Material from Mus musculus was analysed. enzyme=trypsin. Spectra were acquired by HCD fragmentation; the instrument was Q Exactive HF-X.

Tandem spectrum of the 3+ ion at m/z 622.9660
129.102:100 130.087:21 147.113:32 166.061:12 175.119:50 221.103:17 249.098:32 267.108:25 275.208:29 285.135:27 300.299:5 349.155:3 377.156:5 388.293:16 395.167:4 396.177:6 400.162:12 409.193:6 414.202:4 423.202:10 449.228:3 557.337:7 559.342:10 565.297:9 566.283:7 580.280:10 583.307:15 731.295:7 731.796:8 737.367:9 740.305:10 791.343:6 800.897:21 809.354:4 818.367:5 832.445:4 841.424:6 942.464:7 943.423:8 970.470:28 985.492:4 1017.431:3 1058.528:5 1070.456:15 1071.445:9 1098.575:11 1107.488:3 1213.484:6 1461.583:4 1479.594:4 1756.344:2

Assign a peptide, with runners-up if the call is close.
EHQEREPEEAEDIKK [99%]

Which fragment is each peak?
- y1-H2O, 129.102
- y1-NH3, 130.087
- y1, 147.113
- b2-H2O, 249.098
- b2, 267.108
- y2, 275.208
- b3-H2O, 377.156
- y3, 388.293
- b3, 395.167
- b6-H2O++, 396.177
- b12-H2O++, 731.295
- b12-NH3++, 731.796
- b12++, 740.305
- b6-H2O, 791.343
- y13++, 800.897
- b6, 809.354
- y7, 832.445
- b8-H2O, 1017.431
- y9, 1058.528
- b12-H2O, 1461.583
- b12, 1479.594